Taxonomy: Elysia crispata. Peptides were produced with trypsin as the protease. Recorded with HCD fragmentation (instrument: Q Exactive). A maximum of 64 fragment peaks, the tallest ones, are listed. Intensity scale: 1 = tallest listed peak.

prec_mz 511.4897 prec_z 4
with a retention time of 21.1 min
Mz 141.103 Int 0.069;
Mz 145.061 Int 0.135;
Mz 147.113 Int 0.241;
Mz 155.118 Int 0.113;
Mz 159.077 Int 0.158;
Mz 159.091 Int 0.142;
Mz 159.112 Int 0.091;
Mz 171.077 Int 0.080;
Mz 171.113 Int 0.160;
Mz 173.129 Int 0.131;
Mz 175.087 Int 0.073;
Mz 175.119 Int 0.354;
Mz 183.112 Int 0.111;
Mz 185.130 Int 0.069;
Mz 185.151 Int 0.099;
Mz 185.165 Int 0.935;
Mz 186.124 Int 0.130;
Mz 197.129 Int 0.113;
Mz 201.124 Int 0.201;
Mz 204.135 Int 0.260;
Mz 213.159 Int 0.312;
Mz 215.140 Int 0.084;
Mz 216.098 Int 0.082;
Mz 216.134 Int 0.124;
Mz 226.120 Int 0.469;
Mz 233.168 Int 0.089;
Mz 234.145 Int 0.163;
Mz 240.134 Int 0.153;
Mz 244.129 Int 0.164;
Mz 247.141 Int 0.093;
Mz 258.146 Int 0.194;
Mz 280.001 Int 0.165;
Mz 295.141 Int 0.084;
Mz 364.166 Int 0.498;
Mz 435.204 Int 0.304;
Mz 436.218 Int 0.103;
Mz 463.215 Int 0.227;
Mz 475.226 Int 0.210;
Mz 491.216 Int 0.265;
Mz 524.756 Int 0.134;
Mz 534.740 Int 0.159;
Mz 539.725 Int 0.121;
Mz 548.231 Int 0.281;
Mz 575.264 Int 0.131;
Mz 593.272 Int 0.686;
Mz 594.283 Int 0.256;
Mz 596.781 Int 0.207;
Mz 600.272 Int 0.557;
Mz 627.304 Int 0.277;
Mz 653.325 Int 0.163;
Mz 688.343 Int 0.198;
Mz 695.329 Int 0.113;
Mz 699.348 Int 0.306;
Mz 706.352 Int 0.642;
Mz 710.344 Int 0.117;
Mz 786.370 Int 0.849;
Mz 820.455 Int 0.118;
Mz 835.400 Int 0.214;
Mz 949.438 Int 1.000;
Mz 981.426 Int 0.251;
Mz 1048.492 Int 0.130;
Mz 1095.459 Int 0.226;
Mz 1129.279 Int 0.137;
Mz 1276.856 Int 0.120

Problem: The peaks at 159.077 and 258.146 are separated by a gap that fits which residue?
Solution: A gap of 99.069 fits valine (V), residue mass 99.068.

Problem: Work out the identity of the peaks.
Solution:
147.113,y1
204.135,y2
364.166,y3
435.204,y4
593.272,y6
706.352,y7
835.400,y8
159.077,b2
258.146,b3
695.329,b6
981.426,b9
491.216,b9++
1095.459,b10
548.231,b10++
186.124,y2-H2O
575.264,y6-H2O
688.343,y7-H2O
240.134,b3-H2O
539.725,b10-NH3++

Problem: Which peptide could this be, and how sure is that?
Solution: TGVHHYDGNNIELGTAC(cam)GK (99%)

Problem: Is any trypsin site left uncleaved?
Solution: No missed cleavages.

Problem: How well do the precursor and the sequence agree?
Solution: m/z (calc) = 511.4892; error = +1.0 ppm.